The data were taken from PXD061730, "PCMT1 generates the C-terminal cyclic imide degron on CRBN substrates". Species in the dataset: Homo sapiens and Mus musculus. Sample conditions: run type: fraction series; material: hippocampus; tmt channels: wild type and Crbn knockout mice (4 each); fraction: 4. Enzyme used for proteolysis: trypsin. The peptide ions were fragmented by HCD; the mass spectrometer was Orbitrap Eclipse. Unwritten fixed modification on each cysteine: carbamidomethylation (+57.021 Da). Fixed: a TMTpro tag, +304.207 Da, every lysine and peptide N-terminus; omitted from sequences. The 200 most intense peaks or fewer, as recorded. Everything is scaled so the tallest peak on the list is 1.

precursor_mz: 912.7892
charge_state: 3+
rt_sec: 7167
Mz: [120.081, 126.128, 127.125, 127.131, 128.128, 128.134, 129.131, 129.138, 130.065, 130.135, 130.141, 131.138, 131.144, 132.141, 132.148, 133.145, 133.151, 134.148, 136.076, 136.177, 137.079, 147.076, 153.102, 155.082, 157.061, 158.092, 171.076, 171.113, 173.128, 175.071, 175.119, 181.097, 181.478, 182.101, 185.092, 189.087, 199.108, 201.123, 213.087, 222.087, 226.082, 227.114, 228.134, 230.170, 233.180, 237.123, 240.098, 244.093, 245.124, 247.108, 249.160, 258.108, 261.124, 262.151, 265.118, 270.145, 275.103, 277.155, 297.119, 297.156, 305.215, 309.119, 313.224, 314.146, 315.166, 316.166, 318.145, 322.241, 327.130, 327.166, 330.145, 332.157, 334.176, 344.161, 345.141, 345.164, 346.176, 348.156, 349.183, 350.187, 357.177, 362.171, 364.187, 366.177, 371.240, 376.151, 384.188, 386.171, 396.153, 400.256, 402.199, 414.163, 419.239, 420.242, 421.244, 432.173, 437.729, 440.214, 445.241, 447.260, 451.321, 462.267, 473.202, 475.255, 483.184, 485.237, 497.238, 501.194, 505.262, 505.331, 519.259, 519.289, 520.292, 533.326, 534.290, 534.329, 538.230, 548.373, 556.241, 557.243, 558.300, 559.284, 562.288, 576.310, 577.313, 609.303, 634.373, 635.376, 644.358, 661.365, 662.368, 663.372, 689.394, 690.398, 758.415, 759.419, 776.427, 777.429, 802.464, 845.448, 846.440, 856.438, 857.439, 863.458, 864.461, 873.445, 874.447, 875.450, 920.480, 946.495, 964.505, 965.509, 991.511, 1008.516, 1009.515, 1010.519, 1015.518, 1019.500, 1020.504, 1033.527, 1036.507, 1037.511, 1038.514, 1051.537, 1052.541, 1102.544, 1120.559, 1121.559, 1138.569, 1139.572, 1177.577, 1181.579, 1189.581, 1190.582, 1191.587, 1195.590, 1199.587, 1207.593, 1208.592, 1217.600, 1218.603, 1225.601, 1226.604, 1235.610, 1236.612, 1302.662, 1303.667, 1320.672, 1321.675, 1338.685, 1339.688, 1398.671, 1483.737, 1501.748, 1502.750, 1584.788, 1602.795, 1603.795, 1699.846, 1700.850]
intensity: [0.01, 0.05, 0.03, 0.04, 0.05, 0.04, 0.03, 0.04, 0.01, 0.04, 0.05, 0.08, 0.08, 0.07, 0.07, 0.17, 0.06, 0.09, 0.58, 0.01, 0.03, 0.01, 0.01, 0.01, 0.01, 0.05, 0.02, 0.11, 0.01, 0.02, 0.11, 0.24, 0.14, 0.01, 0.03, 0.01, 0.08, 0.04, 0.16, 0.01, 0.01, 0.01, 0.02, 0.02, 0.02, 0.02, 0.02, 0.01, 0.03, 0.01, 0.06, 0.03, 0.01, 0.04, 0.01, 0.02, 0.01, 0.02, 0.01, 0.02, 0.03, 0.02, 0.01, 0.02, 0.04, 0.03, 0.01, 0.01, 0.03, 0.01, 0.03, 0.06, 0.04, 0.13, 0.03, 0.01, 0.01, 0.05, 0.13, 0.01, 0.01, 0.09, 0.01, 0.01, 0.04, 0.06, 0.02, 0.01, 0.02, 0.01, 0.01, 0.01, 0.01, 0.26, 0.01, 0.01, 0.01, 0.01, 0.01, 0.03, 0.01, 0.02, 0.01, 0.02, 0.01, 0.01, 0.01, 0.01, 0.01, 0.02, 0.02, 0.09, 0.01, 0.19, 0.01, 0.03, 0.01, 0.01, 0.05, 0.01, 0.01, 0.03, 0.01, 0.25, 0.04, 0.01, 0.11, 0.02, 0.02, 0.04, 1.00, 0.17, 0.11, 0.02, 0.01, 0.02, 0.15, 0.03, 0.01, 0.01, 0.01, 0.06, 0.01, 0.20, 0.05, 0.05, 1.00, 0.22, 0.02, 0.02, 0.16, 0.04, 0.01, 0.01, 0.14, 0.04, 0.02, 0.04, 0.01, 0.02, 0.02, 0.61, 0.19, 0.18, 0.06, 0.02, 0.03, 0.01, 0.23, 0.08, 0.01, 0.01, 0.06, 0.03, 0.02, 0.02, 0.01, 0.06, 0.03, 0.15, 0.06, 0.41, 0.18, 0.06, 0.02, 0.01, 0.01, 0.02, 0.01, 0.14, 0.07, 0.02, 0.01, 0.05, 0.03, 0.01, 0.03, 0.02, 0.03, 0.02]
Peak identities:
126.128 tag reporter
127.125 tag reporter
127.131 tag reporter
128.128 tag reporter
128.134 tag reporter
129.131 tag reporter
129.138 tag reporter
130.135 tag reporter
130.141 tag reporter
131.138 tag reporter
131.144 tag reporter
132.141 tag reporter
132.148 tag reporter
133.145 tag reporter
133.151 tag reporter
134.148 tag reporter
136.076 imm(Y)
137.079 imm(Y) 13C
147.076 SS-CO internal
157.061 SS-H2O internal
158.092 y1-NH3
171.076 ST-H2O internal
171.113 IG internal
173.128 LS-CO internal
175.071 SS internal
175.119 y1
181.097 PT-H2O internal
182.101 PT-H2O internal 13C
185.092 PD-CO internal
189.087 ST internal
199.108 PT internal
201.123 LS internal
213.087 PD internal
228.134 IGG internal
237.123 TY-CO internal
245.124 y2-NH3
247.108 TY-H2O internal
249.160 YL-CO internal
261.124 YP internal
262.151 y2
265.118 TY internal
277.155 YL internal
305.215 whole tag
315.166 SIGG internal
332.157 y3-NH3
344.161 YPT-H2O internal
345.164 YPT-H2O internal 13C
346.176 YLS-H2O internal
349.183 y3
350.187 y3 13C
362.171 YPT internal
364.187 YLS internal
376.151 PDY internal
420.242 b1
421.244 b1 13C
445.241 y4-NH3
462.267 y4
473.202 PDYP internal
475.255 PTYL internal
505.331 a2
519.289 y5
520.292 y5 13C
533.326 b2
534.329 b2 13C
558.300 y6-H2O
559.284 y6-NH3
562.288 PTYLS internal
576.310 y6
577.313 y6 13C
634.373 a3
635.376 a3 13C
644.358 b3-H2O
662.368 b3
663.372 b3 13C
689.394 y7
690.398 y7 13C
758.415 y8-H2O
759.419 b4
776.427 y8
777.429 y8 13C
845.448 y9-H2O
856.438 b5-H2O
857.439 b5-H2O 13C
863.458 y9
864.461 y9 13C
874.447 b5
875.450 b5 13C
946.495 y10-H2O
964.505 y10
965.509 y10 13C
1009.515 a6
1010.519 a6 13C
1019.500 b6-H2O
1020.504 b6-H2O 13C
1033.527 y11-H2O
1037.511 b6
1038.514 b6 13C
1051.537 y11
1052.541 y11 13C
1120.559 y12-H2O
1121.559 y12-H2O 13C
1138.569 y12
1139.572 y12 13C
1207.593 y13-H2O
1208.592 y13-H2O 13C
1217.600 b8-H2O
1218.603 b8-H2O 13C
1225.601 y13
1226.604 y13 13C
1235.610 b8
1236.612 b8 13C
1320.672 y14-H2O
1321.675 y14-H2O 13C
1338.685 y14
1339.688 y14 13C
1398.671 b9
1483.737 y15-H2O
1501.748 y15
1502.750 y15 13C
1584.788 y16-H2O
1602.795 y16
1603.795 y16 13C
1699.846 y17
1700.850 y17 13C
Hits:
1. DLEPDYPTYLSSSTSSIGGISSR (near certain)
Modified residues: only the fixed ones | Error: -0.2 ppm | Explained intensity: 88% | Cleavages seen: 22 of 22 | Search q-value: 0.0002 | From protein: Protein piccolo (Pclo, Q9QYX7) | Position in protein: 4139-4161 | Species: Mus musculus